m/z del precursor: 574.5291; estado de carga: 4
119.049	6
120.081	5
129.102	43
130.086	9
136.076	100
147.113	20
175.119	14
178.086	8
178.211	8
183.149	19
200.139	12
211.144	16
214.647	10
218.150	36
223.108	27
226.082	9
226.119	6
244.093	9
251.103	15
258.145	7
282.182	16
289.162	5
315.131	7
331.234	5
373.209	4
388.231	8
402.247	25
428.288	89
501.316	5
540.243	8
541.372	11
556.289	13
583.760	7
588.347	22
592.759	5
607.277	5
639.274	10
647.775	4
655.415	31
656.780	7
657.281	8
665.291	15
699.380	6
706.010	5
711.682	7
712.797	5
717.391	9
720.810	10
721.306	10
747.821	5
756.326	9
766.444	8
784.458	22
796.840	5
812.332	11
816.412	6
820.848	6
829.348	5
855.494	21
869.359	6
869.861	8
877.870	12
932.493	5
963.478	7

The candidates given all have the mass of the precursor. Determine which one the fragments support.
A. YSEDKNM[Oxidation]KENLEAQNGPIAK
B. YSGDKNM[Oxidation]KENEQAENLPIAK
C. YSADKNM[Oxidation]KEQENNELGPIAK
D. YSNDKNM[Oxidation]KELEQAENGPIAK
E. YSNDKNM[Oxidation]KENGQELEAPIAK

Answer: B

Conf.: 0.99
Marked peaks: 147.113 -> y1, 218.150 -> y2, 331.234 -> y3, 428.288 -> y4, 214.647 -> y4^2+, 541.372 -> y5, 655.415 -> y6, 784.458 -> y7, 855.494 -> y8, 251.103 -> b2, 665.291 -> b6, 812.332 -> b7, 656.780 -> b11^2+, 720.810 -> b12^2+, 756.326 -> b13^2+, 820.848 -> b14^2+, 877.870 -> b15^2+, 129.102 -> y1-H2O, 130.086 -> y1-NH3, 200.139 -> y2-H2O, 766.444 -> y7-H2O, 647.775 -> b11-H2O^2+, 869.359 -> b15-NH3^2+, 223.108 -> a2, 183.149 -> LP-CO internal, 211.144 -> LP internal, 226.082 -> EN-H2O internal, 244.093 -> EN internal, 258.145 -> KE internal, 282.182 -> PIA internal, 315.131 -> AEN internal, 136.076 -> imm Y, 657.281 -> b11^2+ isotope, 721.306 -> b12^2+ isotope, 869.861 -> b15-NH3^2+ isotope